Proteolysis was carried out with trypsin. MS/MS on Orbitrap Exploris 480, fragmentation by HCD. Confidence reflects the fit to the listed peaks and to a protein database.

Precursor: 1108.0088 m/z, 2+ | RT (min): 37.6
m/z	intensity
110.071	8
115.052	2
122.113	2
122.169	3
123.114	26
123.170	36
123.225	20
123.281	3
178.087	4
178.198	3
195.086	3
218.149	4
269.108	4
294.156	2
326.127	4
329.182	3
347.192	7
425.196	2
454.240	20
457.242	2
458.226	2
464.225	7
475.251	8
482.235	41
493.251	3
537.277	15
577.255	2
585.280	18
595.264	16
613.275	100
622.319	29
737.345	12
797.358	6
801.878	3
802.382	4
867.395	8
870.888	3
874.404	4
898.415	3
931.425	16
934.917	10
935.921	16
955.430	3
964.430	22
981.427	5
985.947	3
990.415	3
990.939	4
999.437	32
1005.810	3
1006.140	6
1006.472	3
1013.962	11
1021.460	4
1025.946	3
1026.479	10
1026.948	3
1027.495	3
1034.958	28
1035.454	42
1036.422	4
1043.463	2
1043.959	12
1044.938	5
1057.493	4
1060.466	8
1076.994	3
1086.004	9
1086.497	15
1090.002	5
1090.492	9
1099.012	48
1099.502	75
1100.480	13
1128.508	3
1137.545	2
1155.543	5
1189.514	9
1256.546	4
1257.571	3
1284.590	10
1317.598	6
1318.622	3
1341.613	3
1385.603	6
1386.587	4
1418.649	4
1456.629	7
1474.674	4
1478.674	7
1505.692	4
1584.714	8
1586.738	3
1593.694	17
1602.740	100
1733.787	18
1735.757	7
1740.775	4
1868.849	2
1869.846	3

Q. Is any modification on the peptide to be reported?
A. No modification to report.

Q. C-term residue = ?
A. That is lysine (K).

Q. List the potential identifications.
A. TSVGHMPSTKEEGHDFQEAK
Assignment confidence: confident

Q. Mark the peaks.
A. 110.071 Imm-H, 195.086 int(GH), 218.149 y2, 269.108 int(HM), 294.156 int(VGH), 326.127 int(GHM), 329.182 y3-H2O, 347.192 y3, 425.196 int(VGHM), 454.240 a5, 457.242 y4-H2O, 458.226 y4-NH3, 464.225 b5-H2O, 475.251 y4, 482.235 b5, 585.280 a6, 595.264 y10(2+), 613.275 b6, 622.319 y5, 737.345 y6, 797.358 b8, 801.878 y14(2+), 802.382 y14(2+)+i, 867.395 y15(2+), 870.888 b16(2+), 874.404 y7, 898.415 b9, 931.425 y8, 934.917 b17(2+), 935.921 y16(2+), 955.430 y17-H2O(2+), 964.430 y17(2+), 990.415 b18-H2O(2+), 990.939 b18-NH3(2+), 999.437 b18(2+), 1013.962 y18(2+), 1025.946 b19-H2O(2+), 1034.958 b19(2+), 1035.454 b19(2+)+i, 1057.493 y19(2+), 1060.466 y9, 1099.012 precursor-H2O(2+), 1099.502 precursor-NH3(2+), 1137.545 b11-H2O, 1155.543 b11, 1189.514 y10, 1284.590 b12, 1317.598 y11, 1341.613 b13, 1418.649 y12, 1478.674 b14, 1505.692 y13, 1584.714 y14-H2O, 1593.694 b15, 1602.740 y14, 1733.787 y15, 1740.775 b16, 1868.849 b17, 1869.846 b17+i

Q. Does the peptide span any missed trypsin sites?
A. 1 left uncut: after K10.